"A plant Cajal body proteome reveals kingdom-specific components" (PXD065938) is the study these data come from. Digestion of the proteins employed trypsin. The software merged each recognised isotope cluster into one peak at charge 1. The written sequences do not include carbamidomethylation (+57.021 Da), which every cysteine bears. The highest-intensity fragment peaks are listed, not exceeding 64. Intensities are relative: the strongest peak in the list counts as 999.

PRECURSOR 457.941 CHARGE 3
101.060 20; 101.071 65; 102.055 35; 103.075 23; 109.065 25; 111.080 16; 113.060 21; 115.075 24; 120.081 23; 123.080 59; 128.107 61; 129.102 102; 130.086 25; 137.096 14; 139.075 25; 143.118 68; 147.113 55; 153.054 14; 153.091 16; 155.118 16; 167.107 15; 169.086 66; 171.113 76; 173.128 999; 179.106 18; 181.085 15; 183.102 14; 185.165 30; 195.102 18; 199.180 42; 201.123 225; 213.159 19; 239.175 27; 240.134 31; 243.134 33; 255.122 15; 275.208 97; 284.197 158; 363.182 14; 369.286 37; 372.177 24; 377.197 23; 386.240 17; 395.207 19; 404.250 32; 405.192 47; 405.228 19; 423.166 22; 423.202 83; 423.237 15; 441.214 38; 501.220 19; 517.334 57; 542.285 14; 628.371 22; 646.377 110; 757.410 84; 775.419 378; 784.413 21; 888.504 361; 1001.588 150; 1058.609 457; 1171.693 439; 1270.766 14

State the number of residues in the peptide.
Residue count: 12.

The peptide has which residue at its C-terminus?
Lysine [K].

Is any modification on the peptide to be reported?
No, nothing to report.

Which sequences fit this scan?
TVLGLIEELEKK
Est. probability: 0.99

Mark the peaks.
imm(E) 102.06, y1-H2O 129.10, y1-NH3 130.09, internal LG-CO 143.12, y1 147.11, internal LG 171.11, a2 173.13, internal VL-CO 185.17, b2 201.12, internal VL 213.16, internal IE 243.13, y2 275.21, internal LGL 284.20, internal IEE 372.18, y3-H2O 386.24, y3 404.25, internal EELE 501.22, y4 517.33, y5-H2O 628.37, y5 646.38, y6-H2O 757.41, y6 775.42, y7 888.50, y8 1001.59, y9 1058.61, y10 1171.69, y11 1270.77

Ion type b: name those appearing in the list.
b2.